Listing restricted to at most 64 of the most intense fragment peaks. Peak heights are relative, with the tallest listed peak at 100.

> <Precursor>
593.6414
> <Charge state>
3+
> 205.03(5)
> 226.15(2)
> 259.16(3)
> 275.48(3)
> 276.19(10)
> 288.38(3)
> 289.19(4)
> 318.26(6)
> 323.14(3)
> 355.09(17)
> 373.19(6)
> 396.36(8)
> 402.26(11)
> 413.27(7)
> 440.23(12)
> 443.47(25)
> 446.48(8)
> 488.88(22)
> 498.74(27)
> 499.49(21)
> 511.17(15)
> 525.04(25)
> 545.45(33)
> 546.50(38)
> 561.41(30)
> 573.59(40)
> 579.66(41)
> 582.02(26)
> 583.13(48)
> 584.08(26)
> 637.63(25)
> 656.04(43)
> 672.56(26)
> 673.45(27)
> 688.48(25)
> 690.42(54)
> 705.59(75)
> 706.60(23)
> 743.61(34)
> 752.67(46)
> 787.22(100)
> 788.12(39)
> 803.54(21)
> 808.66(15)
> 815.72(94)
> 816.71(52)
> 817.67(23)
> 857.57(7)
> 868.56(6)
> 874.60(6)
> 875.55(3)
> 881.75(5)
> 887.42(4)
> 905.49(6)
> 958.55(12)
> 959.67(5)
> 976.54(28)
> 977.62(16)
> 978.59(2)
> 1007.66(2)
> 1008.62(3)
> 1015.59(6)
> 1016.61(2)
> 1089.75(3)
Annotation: 259.16: b2-NH3; 276.19: b2; 318.26: y2; 373.19: b7^2; 402.26: y6^2 or y10^3; 446.48: y3; 488.88: b9^2; 545.45: b10^2; 546.50: y9^2; 561.41: y4; 673.45: y5-NH3; 688.48: b6; 690.42: y5; 752.67: y13^2; 803.54: y6; 857.57: y7-NH3; 874.60: y7; 875.55: y7 isotope; 887.42: b8-H2O; 905.49: b8; 958.55: b9-H2O; 959.67: b9-H2O isotope; 976.54: b9; 977.62: b9 isotope; 1089.75: b10
Likeliest peptide: FQSIVIGC(+57.02)ALEDQK(+43.01)K - probable, 90%
Mods: carbamidomethylation on C8 and carbamylation on K14
Share of listed intensity explained: 32%
Precursor neutral mass: 1777.902 Da
Order not fixed by the main ion series: F1-Q2, S3-I6, K14-K15

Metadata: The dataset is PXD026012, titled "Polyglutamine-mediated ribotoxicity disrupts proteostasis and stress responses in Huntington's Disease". The study covers Homo sapiens and Mus musculus. Sample details: method: CID, ion trap MS/MS peak list (MaxQuant). Protein cleavage by trypsin. MS2 resolution: low (0.5 m/z tolerance).